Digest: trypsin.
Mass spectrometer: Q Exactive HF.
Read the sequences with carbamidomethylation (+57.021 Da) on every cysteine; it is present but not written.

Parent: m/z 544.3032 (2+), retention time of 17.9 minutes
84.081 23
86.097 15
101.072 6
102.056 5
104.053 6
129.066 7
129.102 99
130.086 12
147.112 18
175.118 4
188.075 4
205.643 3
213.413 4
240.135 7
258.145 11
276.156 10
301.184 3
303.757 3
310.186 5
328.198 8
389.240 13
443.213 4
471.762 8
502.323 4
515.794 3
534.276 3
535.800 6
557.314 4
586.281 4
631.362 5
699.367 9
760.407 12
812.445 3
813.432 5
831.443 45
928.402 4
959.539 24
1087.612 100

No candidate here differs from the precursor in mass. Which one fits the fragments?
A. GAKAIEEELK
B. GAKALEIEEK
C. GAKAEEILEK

The peptide is GAKAEEILEK (C). Matched ions (b and y): 9 for A, 9 for B and 14 for C.

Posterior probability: 0.99
Fragment annotation:
  147.11 y1
  276.16 y2
  389.24 y3
  502.32 y4
  631.36 y5
  760.41 y6
  831.44 y7
  959.54 y8
  515.79 y9++
  129.07 b2
  328.20 b4
  586.28 b6
  699.37 b7
  812.45 b8
  129.10 y1-H2O
  130.09 y1-NH3
  258.15 y2-H2O
  813.43 y7-H2O
  471.76 y8-NH3++
  240.14 b3-NH3
  310.19 b4-H2O
  101.07 a2
  443.21 internal-AEEI
  84.08 K-NH3 immonium
  86.10 L/I immonium
  102.06 E immonium